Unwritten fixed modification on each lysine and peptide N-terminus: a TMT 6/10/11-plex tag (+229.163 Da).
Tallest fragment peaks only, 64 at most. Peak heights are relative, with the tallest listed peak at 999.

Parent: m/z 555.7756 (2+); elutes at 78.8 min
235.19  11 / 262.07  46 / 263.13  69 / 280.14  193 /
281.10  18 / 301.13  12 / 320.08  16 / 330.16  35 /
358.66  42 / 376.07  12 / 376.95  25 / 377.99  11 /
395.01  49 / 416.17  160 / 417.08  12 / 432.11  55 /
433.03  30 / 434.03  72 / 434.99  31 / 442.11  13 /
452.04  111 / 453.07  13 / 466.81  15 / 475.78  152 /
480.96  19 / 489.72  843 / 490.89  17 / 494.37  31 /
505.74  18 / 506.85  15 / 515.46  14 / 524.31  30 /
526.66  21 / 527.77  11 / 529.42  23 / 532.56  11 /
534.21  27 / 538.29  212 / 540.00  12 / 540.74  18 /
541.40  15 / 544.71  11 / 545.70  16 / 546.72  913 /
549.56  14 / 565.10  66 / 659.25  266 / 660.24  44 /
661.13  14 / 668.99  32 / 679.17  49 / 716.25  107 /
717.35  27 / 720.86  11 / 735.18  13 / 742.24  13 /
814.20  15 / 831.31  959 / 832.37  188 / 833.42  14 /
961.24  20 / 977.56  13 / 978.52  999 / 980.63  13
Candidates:
* AMNLGDFN	confident
Monoisotopic mass: 1109.5378 Da
Precursor mass error: -1.1 ppm
Explained intensity: 67%
Backbone bonds with an ion: 6 of 7
Source protein: Trinucleotide repeat-containing gene 6B protein (TNRC6B, Q9UPQ9)
Position in protein: 1101-1108
Species: Homo sapiens
Precursor neutral mass: 1109.537 Da
Annotated peaks: 262.07 (y2-H2O), 263.13 (y2-NH3), 280.14 (y2), 376.95 (y3-H2O), 395.01 (y3), 432.11 (b2), 434.03 (y4-H2O), 452.04 (y4), 453.07 (y4 13C), 546.72 (p-H2O^2), 565.10 (y5), 659.25 (b4), 660.24 (b4 13C), 679.17 (y6), 716.25 (b5), 717.35 (b5 13C), 831.31 (b6), 832.37 (b6 13C), 961.24 (b7-NH3), 978.52 (b7)

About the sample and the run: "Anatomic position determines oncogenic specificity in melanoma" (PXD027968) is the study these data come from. The sample was sourced from Homo sapiens. Experimental condition: strain: WM3918; material: melanoma cells; genotype: CRKL overexpression; extract: anti-V5 immunoprecipitation; multiplexed groups: V5-tagged CRKL bait (6 replicates) and untagged CRKL control (5 replicates). Digest: trypsin. How were the spectra acquired? On Orbitrap Fusion Lumos, using CID. The fragment scans are low resolution (about ±0.5 m/z).